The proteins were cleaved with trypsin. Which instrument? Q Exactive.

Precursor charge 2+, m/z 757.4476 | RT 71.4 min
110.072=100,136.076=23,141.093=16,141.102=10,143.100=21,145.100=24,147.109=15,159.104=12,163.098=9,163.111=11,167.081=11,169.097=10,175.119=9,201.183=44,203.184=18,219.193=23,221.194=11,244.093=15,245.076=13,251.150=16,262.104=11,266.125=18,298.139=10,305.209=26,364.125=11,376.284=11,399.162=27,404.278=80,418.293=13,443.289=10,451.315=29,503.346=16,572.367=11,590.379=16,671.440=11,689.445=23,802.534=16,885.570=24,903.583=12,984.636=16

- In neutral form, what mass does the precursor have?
  1512.881 Da, calculated as (m/z − 1.00728) × 2.

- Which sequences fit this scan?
  #1 (itraq8)-VVSVLTVLHQD	99%

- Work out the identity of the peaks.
  110.072 Imm-H, 244.093 y2-H2O, 245.076 y2-NH3, 251.150 internal LH, 262.104 y2, 266.125 internal HQ, 376.284 a1, 399.162 y3, 404.278 b1, 503.346 b2, 572.367 b3-H2O, 590.379 b3, 671.440 b4-H2O, 689.445 b4, 802.534 b5, 885.570 b6-H2O, 903.583 b6, 984.636 b7-H2O

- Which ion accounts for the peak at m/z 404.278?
  Ion b1 is the peak at m/z 404.278: the first residue (V), charge 1+.